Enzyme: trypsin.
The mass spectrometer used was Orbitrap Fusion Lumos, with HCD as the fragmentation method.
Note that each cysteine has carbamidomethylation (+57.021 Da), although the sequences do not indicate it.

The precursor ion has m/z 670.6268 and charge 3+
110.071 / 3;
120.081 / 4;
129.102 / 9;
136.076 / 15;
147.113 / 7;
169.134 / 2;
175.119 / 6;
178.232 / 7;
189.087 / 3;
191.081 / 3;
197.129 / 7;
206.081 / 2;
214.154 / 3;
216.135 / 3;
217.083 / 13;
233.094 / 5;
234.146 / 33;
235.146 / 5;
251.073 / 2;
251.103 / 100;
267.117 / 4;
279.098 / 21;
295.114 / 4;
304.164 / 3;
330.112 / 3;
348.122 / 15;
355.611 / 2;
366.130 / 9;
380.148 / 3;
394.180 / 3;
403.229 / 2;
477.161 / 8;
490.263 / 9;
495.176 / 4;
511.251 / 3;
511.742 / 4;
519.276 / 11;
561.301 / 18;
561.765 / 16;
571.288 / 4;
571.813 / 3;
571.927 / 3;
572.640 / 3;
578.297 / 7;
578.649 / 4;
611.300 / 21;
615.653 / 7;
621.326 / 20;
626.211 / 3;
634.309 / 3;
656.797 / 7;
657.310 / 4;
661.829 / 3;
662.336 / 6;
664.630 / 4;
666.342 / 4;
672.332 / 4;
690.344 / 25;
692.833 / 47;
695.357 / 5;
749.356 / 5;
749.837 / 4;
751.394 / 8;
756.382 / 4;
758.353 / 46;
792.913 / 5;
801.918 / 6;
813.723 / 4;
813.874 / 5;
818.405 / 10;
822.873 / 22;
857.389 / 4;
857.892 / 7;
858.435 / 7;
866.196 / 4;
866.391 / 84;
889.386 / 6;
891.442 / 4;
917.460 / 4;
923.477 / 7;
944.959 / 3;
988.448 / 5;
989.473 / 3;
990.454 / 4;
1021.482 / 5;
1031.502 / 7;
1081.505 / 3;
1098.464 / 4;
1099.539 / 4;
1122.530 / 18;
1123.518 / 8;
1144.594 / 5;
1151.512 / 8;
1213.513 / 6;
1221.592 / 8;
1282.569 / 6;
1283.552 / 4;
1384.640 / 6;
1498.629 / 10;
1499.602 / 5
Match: DYSEMYVTCARDGLDSK (0.99)
Modifications: only the fixed ones
Elemental formula: C83H128N22O32S2
Monoisotopic mass: 2008.8506 Da
Error: +3.9 ppm
Matched intensity: 60%
Bonds covered: 11 of 16
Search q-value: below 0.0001
Neutral mass: 2008.859 Da
Order not fixed by the main ion series: D1-Y2, C9-R11, G13-D15
Matched peaks: y1-H2O at 129.102; Imm-Y at 136.076; y1 at 147.113; internal SE-CO at 189.087; y2-H2O at 216.135; internal SE at 217.083; y2 at 234.146; a2 at 251.103; internal MY-CO at 267.117; b2 at 279.098; internal MY at 295.114; b3-H2O at 348.122; b3 at 366.130; internal YSE at 380.148; internal MYV at 394.180; b4-H2O at 477.161; b4 at 495.176; y5 at 519.276; y10++ at 561.765; y11++ at 611.300; b5 at 626.211; y6 at 634.309; precursor-H2O+++ at 664.630; y12++ at 692.833; y13-NH3++ at 749.837; y13++ at 758.353; y14-H2O++ at 813.874; y14++ at 822.873; y15-H2O++ at 857.389; y15-H2O++ isotope at 857.892; y15++ at 866.391; y9 at 1021.482; y10 at 1122.530; y11 at 1221.592